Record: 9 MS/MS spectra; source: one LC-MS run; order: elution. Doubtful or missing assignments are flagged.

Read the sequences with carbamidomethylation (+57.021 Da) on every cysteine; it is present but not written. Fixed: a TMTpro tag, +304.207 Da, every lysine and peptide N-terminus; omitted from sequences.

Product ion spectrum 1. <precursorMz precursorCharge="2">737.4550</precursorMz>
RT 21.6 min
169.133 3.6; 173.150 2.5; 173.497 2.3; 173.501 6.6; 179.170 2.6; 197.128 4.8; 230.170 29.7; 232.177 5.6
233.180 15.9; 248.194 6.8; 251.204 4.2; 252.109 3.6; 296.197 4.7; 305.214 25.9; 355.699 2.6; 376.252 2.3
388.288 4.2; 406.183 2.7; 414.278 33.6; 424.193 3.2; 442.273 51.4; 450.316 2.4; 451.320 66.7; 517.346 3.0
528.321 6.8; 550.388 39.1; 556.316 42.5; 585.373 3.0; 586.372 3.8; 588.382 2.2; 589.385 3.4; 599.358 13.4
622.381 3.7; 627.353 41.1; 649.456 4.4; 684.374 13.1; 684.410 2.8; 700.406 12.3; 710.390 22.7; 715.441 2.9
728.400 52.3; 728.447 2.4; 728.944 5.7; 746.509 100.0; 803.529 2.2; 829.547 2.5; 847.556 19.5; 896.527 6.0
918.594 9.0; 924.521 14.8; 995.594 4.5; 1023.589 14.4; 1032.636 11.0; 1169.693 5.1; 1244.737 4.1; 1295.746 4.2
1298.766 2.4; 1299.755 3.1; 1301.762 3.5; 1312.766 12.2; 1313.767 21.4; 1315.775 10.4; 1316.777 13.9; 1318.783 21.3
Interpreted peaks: 169.133 int. PV-CO | 197.128 int. PV | 296.197 int. PVV | 305.214 cleaved tag | 355.699 b4-H2O^2+ | 414.278 a1 | 442.273 b1 | 451.320 y1 | 528.321 a2 | 550.388 y2 | 556.316 b2 | 599.358 a3 | 627.353 b3 | 649.456 y3 | 700.406 a4 | 710.390 b4-H2O | 728.400 b4 | 728.447 p-H2O^2+ | 728.944 p-NH3^2+ | 746.509 y4 | 829.547 y5-H2O | 847.556 y5 | 896.527 a6 | 918.594 y6 | 924.521 b6 | 995.594 a7 | 1023.589 b7 | 1032.636 y7
Proposed peptide: HNATPVVK (0.99)
Explained intensity: 72%

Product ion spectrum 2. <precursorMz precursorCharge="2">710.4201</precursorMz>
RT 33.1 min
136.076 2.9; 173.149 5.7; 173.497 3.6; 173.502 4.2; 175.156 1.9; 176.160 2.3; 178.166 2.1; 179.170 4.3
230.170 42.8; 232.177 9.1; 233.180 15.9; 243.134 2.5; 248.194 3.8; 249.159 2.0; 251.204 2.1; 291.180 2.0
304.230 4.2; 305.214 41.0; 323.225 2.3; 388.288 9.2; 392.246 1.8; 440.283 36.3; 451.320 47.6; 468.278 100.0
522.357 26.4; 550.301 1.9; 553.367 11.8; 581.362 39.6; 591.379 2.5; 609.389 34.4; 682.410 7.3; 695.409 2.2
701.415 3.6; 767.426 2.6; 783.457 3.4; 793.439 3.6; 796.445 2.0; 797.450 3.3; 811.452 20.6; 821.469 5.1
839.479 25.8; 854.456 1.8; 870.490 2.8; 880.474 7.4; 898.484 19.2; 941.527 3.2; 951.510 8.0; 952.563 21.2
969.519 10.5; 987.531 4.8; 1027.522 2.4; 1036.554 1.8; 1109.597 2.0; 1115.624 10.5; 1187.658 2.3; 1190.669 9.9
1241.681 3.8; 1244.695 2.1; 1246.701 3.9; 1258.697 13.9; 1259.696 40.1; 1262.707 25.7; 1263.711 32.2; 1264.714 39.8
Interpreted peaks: 136.076 Imm-Y | 243.134 int. IE | 305.214 cleaved tag | 440.283 a1 | 451.320 y1 | 468.278 b1 | 522.357 y2 | 553.367 a2 | 581.362 b2 | 591.379 y3-H2O | 609.389 y3 | 682.410 a3 | 701.415 p-H2O^2+ | 783.457 a4 | 793.439 b4-H2O | 811.452 b4 | 821.469 y5-H2O | 839.479 y5 | 870.490 a5 | 880.474 b5-H2O | 898.484 b5 | 941.527 a6 | 951.510 b6-H2O | 952.563 y6 | 969.519 b6
Proposed peptide: YIETSAK (0.45); else YLETSAK (0.45)
I/L variants: identical fragment masses.

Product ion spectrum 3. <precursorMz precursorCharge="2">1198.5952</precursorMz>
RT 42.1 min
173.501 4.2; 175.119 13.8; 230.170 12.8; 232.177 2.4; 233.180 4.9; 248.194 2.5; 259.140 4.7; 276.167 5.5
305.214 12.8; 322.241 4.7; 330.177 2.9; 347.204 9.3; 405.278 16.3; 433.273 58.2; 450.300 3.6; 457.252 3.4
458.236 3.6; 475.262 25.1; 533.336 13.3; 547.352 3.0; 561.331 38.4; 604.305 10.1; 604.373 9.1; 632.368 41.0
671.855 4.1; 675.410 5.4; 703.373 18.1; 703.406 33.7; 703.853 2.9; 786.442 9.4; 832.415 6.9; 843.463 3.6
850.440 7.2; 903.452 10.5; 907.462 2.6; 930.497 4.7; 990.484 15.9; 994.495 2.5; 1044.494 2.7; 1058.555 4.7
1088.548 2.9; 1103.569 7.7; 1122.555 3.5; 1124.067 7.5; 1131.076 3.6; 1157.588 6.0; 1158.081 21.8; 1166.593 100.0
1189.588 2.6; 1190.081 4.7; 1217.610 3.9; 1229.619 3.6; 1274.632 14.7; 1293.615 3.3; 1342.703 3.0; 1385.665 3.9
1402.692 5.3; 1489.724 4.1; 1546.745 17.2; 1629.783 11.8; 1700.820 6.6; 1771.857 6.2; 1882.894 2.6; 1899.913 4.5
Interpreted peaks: 175.119 y1 | 259.140 y2-NH3 | 276.167 y2 | 305.214 cleaved tag | 330.177 y3-NH3 | 347.204 y3 | 405.278 a1 | 433.273 b1 | 457.252 y4-H2O | 458.236 y4-NH3 | 475.262 y4 | 533.336 a2 | 561.331 b2 | 604.305 y5 | 604.373 a3 | 632.368 b3 | 675.410 a4 | 703.373 y6 | 703.406 b4 | 786.442 b5-CH4SO | 832.415 y7 | 843.463 b6-CH4SO | 850.440 b5 | 903.452 y8 | 907.462 b6 | 930.497 b7-CH4SO | 990.484 y9 | 994.495 b7 | 1058.555 b8-CH4SO | 1103.569 y10 | 1122.555 b8 | 1166.593 p-CH4SO^2+ | 1189.588 p-H2O^2+ | 1190.081 p-NH3^2+ | 1217.610 y11 | 1229.619 b10-CH4SO | 1274.632 y12 | 1293.615 b10 | 1342.703 b11-CH4SO | 1385.665 y13-NH3 | 1402.692 y13 | 1489.724 y14 | 1546.745 y15 | 1629.783 y16-CH4SO | 1700.820 y17-CH4SO | 1771.857 y18-CH4SO | 1899.913 y19-CH4SO
Proposed peptide: QQAAM(+15.99)GSQGNLSAEVEQATR (0.99)
Explained intensity: 87%

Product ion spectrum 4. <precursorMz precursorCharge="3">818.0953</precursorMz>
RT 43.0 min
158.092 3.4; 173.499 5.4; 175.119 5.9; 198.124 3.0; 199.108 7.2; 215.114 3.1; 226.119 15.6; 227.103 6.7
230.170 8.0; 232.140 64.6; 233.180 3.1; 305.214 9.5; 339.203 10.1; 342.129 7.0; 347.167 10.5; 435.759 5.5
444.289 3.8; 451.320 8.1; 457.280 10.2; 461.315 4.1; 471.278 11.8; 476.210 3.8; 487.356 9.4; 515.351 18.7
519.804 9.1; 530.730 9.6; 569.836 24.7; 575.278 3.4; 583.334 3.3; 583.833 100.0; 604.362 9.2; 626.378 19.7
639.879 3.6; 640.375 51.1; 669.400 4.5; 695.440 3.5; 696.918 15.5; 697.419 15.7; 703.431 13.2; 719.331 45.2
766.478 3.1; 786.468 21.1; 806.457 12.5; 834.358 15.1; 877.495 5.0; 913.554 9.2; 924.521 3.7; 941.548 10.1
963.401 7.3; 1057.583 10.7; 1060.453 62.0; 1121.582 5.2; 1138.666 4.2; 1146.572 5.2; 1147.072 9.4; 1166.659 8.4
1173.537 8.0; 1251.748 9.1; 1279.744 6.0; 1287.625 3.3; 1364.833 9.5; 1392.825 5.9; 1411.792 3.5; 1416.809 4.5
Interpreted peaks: 158.092 y1-NH3 | 175.119 y1 | 198.124 int. PQ-CO | 199.108 int. PE-CO | 215.114 y2-NH3 | 226.119 int. PQ | 227.103 int. PE | 232.140 y2 | 305.214 cleaved tag | 339.203 int. PQL | 342.129 int. PED | 347.167 y3 | 435.759 b5^2+ | 461.315 b1 | 471.278 b6^2+ | 476.210 y4 | 519.804 b7^2+ | 530.730 y10^2+ | 575.278 y5 | 583.833 b8^2+ | 640.375 b9^2+ | 669.400 b3-NH3 | 696.918 b10^2+ | 697.419 b10^2+ iso1 | 719.331 y7 | 834.358 y8 | 913.554 a6 | 924.521 b6-NH3 | 941.548 b6 | 963.401 y9 | 1060.453 y10 | 1138.666 a8 | 1166.659 b8 | 1173.537 y11 | 1251.748 a9 | 1279.744 b9 | 1364.833 a10 | 1392.825 b10
Proposed peptide: RPQPSAPQLLPEDGSVEDGR (0.99)
Explained intensity: 72%

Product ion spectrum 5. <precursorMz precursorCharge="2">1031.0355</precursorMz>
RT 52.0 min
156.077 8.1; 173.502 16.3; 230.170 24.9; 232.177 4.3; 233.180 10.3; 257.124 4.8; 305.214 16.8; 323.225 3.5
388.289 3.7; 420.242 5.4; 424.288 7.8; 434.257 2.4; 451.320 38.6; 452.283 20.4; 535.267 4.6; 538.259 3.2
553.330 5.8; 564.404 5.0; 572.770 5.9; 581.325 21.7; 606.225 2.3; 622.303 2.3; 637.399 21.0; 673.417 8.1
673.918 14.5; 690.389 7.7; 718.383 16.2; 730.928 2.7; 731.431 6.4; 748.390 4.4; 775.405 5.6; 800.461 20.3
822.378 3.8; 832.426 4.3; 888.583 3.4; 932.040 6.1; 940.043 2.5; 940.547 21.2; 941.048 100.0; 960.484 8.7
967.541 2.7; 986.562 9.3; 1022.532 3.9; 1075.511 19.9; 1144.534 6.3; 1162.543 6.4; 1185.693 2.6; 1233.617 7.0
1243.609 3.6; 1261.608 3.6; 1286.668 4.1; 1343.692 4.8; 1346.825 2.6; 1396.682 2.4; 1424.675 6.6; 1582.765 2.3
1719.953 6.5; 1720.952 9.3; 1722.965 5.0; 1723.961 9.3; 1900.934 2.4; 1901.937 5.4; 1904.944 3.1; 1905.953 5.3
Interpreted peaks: 305.214 cleaved tag | 424.288 a1 | 451.320 y1 | 452.283 b1 | 538.259 b7^2+ | 553.330 a2 | 572.770 b8-H2O^2+ | 581.325 b2 | 622.303 b9-H2O^2+ | 637.399 y2 | 690.389 a3 | 718.383 b3 | 775.405 b4 | 800.461 y3 | 832.426 b5 | 960.484 b6 | 986.562 y5 | 1022.532 p-NH3^2+ | 1075.511 b7 | 1144.534 b8-H2O | 1162.543 b8 | 1233.617 a9 | 1243.609 b9-H2O | 1261.608 b9 | 1286.668 y8 | 1343.692 y9 | 1396.682 a10 | 1424.675 b10
Proposed peptide: FEHGGQDSVYWK (0.99)
Explained intensity: 47%

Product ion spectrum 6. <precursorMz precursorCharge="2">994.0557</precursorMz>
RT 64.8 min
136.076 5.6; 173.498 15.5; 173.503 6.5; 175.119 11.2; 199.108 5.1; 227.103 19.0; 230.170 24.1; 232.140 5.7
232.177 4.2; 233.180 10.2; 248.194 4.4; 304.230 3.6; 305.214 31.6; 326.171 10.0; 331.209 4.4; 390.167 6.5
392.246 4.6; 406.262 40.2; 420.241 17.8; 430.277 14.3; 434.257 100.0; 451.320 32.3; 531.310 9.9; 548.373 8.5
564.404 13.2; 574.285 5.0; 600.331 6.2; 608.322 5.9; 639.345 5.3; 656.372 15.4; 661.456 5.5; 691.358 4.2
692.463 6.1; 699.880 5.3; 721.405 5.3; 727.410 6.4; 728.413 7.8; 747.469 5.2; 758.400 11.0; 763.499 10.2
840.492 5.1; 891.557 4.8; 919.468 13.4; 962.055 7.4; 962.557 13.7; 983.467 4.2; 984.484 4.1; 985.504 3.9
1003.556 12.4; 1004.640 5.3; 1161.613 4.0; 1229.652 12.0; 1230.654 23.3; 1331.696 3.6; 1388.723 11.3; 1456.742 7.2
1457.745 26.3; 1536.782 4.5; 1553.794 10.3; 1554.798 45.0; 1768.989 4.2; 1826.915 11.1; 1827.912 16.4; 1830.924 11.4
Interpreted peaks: 305.214 cleaved tag | 392.246 a1 | 420.241 b1 | 451.320 y1 | 564.404 y2 | 608.322 b3 | 691.358 b4-CH4SO | 692.463 y3 | 763.499 y4 | 891.557 y5 | 919.468 b6-CH4SO | 962.055 p-CH4SO^2+ | 962.557 p-CH4SO^2+ iso1 | 983.467 b6 | 1004.640 y6 | 1536.782 b11
Proposed peptide: DSTM(+15.99)LDLQAQLK (0.90)
Explained intensity: 23%

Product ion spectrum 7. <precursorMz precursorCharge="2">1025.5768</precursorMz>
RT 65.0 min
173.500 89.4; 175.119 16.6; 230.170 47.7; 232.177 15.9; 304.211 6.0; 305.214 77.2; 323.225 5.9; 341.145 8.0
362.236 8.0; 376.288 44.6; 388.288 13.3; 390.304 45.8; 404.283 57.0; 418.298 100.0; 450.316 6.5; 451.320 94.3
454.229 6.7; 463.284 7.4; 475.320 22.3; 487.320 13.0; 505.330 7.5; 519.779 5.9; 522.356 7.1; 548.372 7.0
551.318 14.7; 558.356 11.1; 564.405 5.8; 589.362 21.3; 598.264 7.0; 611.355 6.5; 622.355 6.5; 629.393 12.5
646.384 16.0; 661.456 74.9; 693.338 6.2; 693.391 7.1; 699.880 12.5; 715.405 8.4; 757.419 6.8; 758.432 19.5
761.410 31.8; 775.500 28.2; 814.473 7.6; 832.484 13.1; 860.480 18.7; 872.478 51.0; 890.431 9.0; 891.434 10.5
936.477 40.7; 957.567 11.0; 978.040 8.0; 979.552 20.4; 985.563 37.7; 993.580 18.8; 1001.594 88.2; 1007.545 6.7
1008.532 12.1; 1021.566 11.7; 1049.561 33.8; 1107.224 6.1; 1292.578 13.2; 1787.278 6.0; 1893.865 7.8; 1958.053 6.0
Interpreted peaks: 305.214 cleaved tag | 341.145 int. PEN | 376.288 a1 | 404.283 b1 | 451.320 y1 | 454.229 int. ENIP | 487.320 b2-CH4SO | 551.318 b2 | 558.356 b3-CH4SO | 564.405 y2 | 622.355 b3 | 629.393 b4-CH4SO | 661.456 y3 | 693.391 b4 | 758.432 b5-CH4SO | 775.500 y4 | 872.478 b6-CH4SO | 936.477 b6 | 985.563 b7-CH4SO | 993.580 p-CH4SO^2+ | 1001.594 y6 | 1021.566 a7 | 1049.561 b7
Proposed peptide: VM(+15.99)AAENIPENPLK (0.99)
Explained intensity: 53%

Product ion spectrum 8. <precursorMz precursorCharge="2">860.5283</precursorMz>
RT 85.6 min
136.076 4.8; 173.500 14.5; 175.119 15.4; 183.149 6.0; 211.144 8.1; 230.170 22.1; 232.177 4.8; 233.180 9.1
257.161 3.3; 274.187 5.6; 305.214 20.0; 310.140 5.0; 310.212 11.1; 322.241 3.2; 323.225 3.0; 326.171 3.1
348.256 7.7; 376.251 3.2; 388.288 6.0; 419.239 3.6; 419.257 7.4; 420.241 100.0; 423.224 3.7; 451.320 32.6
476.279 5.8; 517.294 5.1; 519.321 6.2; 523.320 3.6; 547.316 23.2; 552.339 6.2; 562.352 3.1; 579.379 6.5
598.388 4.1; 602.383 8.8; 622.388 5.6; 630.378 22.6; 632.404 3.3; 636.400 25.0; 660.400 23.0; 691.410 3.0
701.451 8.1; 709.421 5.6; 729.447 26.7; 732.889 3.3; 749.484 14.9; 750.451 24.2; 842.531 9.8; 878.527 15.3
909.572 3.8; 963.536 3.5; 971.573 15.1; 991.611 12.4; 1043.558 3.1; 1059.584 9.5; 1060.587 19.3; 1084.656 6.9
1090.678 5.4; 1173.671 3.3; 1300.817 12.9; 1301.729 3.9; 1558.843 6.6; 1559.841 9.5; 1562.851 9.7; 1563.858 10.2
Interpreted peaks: 183.149 int. PL-CO | 211.144 int. PL | 305.214 cleaved tag | 310.212 int. PLV | 420.241 b1 | 451.320 y1 | 517.294 b2 | 552.339 int. PLVIE | 562.352 y2-NH3 | 579.379 y2 | 602.383 y8^2+ | 630.378 b3 | 636.400 y3 | 701.451 a4 | 729.447 b4 | 749.484 y4 | 842.531 b5 | 878.527 y5 | 971.573 b6 | 991.611 y6 | 1084.656 b7 | 1090.678 y7 | 1300.817 y9
Proposed peptide: DPLVIELGQK (0.99)
Explained intensity: 55%

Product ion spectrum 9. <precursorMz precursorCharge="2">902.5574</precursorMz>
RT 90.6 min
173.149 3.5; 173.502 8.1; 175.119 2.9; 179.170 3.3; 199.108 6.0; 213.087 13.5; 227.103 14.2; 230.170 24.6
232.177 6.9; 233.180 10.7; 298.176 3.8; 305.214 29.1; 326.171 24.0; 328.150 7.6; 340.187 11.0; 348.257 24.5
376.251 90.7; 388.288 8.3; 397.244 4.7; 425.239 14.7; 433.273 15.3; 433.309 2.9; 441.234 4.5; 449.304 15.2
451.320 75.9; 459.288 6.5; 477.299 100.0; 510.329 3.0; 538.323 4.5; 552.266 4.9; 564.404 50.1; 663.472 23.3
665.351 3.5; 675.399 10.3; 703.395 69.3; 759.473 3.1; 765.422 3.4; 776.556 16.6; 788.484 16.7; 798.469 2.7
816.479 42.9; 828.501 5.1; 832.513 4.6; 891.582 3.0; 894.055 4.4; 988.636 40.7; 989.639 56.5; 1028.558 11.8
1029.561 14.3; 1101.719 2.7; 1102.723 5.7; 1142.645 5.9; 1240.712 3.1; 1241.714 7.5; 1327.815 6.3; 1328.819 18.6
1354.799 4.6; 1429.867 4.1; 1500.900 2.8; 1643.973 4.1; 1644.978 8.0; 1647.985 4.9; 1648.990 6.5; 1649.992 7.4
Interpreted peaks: 199.108 int. TP | 213.087 int. PD | 227.103 int. PE | 305.214 cleaved tag | 326.171 int. IPD | 328.150 int. TPE | 340.187 int. PEI | 348.257 a1 | 376.251 b1 | 425.239 int. PDIV | 433.309 y1-H2O | 441.234 int. TPEI | 449.304 a2 | 451.320 y1 | 459.288 b2-H2O | 477.299 b2 | 538.323 int. PDIVL | 552.266 int. PEIPD | 564.404 y2 | 663.472 y3 | 665.351 int. PEIPDI | 675.399 a4 | 703.395 b4 | 776.556 y4 | 788.484 a5 | 798.469 b5-H2O | 816.479 b5 | 891.582 y5 | 988.636 y6 | 1028.558 b7 | 1029.561 b7 iso1 | 1101.719 y7 | 1240.712 b9 | 1327.815 y9
Proposed peptide: ATPEIPDIVLK (0.99)
Explained intensity: 75%

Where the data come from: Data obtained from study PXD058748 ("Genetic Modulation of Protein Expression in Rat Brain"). Taxon: Rattus norvegicus. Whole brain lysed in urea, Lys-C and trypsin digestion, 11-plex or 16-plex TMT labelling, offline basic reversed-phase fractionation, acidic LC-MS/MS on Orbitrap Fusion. Peptides were produced with trypsin as the protease. The spectra come from Orbitrap Fusion, and fragmentation was by HCD.